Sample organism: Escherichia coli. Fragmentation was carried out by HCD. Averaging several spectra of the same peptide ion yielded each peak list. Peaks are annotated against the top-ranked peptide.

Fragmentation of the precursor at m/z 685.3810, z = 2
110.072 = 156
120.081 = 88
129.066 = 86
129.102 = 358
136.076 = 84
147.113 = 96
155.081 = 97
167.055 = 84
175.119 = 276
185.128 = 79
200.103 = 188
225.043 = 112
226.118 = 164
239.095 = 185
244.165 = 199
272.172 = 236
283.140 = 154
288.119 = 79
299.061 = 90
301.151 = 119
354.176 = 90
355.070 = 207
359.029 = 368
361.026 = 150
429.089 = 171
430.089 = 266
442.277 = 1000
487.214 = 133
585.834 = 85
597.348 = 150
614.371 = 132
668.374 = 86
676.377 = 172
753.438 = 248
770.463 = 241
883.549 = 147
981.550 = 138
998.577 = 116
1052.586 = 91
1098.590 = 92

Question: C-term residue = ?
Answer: Arginine (R).

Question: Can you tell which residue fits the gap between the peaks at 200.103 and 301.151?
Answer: Taking the difference yields 101.048, in agreement with threonine (T), residue mass 101.048.

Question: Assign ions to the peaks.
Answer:
y8²⁺ 442.277
y1 175.119
y7-NH3 753.438
y7 770.463
y2 272.172
b3 200.103
p-H2O²⁺ 676.377
b4-H2O 283.140
y5-NH3 597.348
y8 883.549
y9-NH3 981.550
b6 487.214
y5 614.371
b4 301.151
y9 998.577
b12 1098.590
y10-NH3 1052.586
b5-H2O 354.176
b2 129.066
y11²⁺ 585.834
int TAD 288.119

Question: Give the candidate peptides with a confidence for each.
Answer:
1) AGATADLGVSVRPR (99%)

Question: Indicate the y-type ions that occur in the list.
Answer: y1, y2, y5, y7, y8, y9 and y11.

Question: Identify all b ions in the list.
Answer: b2, b3, b4, b6 and b12.

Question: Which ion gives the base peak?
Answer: m/z 442.277 corresponds to y8²⁺, i.e. the last 8 residues (LGVSVRPR), charge 2+.